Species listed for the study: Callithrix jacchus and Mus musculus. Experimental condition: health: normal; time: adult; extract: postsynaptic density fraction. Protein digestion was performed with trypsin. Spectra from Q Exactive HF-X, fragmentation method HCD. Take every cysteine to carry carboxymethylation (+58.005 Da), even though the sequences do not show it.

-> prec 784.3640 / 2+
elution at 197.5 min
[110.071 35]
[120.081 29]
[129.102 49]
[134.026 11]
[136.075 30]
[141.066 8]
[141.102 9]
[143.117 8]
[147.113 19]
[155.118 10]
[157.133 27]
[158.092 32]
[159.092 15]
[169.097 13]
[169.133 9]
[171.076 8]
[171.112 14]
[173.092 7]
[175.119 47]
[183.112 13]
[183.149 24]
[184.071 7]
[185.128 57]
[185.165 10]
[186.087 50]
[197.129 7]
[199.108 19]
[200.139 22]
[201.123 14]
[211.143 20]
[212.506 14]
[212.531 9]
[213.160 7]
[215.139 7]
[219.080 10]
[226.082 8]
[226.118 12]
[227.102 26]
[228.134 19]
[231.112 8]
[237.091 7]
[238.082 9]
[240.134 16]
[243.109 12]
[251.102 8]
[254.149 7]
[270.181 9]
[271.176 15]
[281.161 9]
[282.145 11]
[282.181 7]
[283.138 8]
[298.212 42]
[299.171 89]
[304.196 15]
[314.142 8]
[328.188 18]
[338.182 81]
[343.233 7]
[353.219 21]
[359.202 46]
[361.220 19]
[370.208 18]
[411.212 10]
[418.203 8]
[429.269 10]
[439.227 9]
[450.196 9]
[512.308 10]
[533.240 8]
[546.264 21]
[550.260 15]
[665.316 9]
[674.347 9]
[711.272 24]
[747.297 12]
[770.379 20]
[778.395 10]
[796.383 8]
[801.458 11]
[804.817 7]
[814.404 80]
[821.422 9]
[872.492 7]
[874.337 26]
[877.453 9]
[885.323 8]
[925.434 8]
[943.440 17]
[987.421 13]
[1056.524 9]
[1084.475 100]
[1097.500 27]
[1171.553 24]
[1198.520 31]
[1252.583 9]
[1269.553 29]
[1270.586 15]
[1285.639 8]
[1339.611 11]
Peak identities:
175.12 y1
338.18 y2
550.26 y4
711.27 y5
874.34 y6
987.42 y7
1084.48 y8
1198.52 y9
1269.55 y10
186.09 b2
299.17 b3
370.21 b4
281.16 b3-H2O
282.15 b3-NH3
1097.50 b10-H2O
158.09 a2
271.18 a3
283.14 internal ANP
747.30 internal PLYCPD
136.08 immonium Y
Ranking:
1. NALANPLYCPDYR 0.99
PTMs: only the fixed ones; Precursor error: -0.1 ppm; Matched intensity: 36%; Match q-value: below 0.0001; Neutral mass: 1566.713 Da